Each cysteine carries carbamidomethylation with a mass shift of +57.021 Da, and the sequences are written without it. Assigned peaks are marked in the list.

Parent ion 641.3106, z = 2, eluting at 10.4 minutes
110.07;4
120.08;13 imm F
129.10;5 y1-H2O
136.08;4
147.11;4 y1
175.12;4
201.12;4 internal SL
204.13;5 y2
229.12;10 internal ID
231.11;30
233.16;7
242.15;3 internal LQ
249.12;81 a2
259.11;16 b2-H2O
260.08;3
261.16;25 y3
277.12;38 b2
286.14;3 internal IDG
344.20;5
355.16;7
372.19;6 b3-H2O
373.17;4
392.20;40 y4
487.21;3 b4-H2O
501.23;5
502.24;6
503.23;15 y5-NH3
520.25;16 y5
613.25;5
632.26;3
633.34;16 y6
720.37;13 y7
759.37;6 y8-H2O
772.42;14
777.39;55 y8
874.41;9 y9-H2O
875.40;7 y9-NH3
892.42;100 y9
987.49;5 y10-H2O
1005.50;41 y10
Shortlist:
1) EFIDGSLQMGGK [high, 99%]
PTMs: none | Molecular formula: C55H88N14O19S | Backbone bonds with an ion: 10 of 11 | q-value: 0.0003 | Precursor neutral mass: 1280.607 Da

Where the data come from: Cleaved with trypsin. The instrument in this experiment was Orbitrap Fusion Lumos.